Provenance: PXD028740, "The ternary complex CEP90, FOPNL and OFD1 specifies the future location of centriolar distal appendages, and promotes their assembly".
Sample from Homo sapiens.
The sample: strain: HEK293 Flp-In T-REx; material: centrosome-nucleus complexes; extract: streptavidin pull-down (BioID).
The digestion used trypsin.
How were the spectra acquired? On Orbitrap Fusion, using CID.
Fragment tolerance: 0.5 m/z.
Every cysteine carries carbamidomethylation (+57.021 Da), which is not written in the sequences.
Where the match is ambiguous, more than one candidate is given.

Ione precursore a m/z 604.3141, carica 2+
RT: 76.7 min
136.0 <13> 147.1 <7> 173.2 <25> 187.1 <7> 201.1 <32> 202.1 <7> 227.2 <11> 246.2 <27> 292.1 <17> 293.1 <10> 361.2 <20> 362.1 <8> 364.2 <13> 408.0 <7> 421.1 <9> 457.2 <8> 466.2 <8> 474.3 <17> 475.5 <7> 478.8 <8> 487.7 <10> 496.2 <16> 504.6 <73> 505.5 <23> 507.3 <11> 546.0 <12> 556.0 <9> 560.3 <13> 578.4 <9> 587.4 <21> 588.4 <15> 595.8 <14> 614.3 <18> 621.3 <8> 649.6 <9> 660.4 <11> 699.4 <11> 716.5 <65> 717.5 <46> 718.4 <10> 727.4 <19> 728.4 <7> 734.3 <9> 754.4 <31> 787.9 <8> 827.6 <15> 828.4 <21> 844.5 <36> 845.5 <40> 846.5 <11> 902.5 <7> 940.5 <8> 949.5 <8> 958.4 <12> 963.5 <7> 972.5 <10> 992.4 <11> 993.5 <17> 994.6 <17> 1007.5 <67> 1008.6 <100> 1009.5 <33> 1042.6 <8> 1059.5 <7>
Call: AEYQELLDVK (0.99)
Calculated monoisotopic mass: 1206.6132 Da
Precursor error: +0.4 ppm
Explained intensity: 39%
Bond coverage: 8 of 9
Protein match: Lamin-B2 (LMNB2, Q03252)
Neutral mass: 1206.614 Da
Stretches of unproven order: A1-E2
Fragment matches:
136.0 <13>[immonium Y] 147.1 <7>[y1] 173.2 <25>[a2] 187.1 <7>[none] 201.1 <32>[b2] 202.1 <7>[none] 227.2 <11>[none] 246.2 <27>[y2] 292.1 <17>[none] 293.1 <10>[none] 361.2 <20>[y3] 362.1 <8>[none] 364.2 <13>[b3] 408.0 <7>[none] 421.1 <9>[none] 457.2 <8>[y4-NH3] 466.2 <8>[none] 474.3 <17>[y4] 475.5 <7>[y4 isotope] 478.8 <8>[none] 487.7 <10>[none] 496.2 <16>[none] 504.6 <73>[y8++] 505.5 <23>[none] 507.3 <11>[none] 546.0 <12>[none] 556.0 <9>[none] 560.3 <13>[none] 578.4 <9>[none] 587.4 <21>[y5] 588.4 <15>[none] 595.8 <14>[none] 614.3 <18>[none] 621.3 <8>[b5] 649.6 <9>[none] 660.4 <11>[none] 699.4 <11>[y6-NH3] 716.5 <65>[y6] 717.5 <46>[none] 718.4 <10>[none] 727.4 <19>[none] 728.4 <7>[none] 734.3 <9>[b6] 754.4 <31>[none] 787.9 <8>[none] 827.6 <15>[none] 828.4 <21>[none] 844.5 <36>[y7] 845.5 <40>[none] 846.5 <11>[none] 902.5 <7>[none] 940.5 <8>[none] 949.5 <8>[none] 958.4 <12>[none] 963.5 <7>[none] 972.5 <10>[none] 992.4 <11>[none] 993.5 <17>[none] 994.6 <17>[none] 1007.5 <67>[y8] 1008.6 <100>[none] 1009.5 <33>[none] 1042.6 <8>[none] 1059.5 <7>[none]